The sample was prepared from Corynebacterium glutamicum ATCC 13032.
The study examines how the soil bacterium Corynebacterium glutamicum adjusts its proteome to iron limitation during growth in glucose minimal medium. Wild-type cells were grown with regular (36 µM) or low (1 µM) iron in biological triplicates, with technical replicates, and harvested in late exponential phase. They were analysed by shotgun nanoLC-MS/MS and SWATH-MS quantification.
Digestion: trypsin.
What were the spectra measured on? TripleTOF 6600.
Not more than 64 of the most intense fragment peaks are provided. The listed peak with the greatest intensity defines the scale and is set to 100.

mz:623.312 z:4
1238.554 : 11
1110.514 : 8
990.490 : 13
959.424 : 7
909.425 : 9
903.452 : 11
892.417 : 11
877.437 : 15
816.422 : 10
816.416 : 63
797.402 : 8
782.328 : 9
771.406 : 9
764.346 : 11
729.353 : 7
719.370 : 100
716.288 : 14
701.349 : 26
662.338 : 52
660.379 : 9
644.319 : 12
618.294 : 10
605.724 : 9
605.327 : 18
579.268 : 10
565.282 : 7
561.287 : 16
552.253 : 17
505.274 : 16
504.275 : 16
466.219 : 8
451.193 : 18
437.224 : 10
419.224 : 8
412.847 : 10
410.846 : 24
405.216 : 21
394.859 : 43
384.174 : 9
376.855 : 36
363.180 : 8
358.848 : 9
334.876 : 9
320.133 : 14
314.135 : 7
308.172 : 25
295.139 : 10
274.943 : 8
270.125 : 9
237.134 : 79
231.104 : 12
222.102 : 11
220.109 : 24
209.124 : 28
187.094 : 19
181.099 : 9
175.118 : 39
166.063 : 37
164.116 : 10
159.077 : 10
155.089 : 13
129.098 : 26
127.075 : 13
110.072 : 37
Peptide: VHAEQKPSEHTTELSPGGTVTER
Confidence: secure
Molecular formula: C104H168N32O39 | Calculated monoisotopic mass: 2489.2146 Da | Matched intensity: 40% | Bond coverage: 12 of 22 | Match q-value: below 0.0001 | Protein's organism: Corynebacterium glutamicum | Measured neutral mass: 2489.219 Da | Residues the ladder does not order: V1-H2, E4-Q5, K6-S8, E9-L14, T21-E22
Fragment ions:
m/z 110.072: immonium H
m/z 175.118: y1+
m/z 237.134: b2+
m/z 308.172: b3+
m/z 314.135: internal PSE
m/z 405.216: y3+
m/z 451.193: internal PSEH
m/z 504.275: y4+
m/z 565.282: b5+
m/z 605.327: y5+
m/z 662.338: y6+
m/z 701.349: y7-H2O+
m/z 719.370: y7+
m/z 816.422: y8+
m/z 877.437: b8+
m/z 903.452: y9+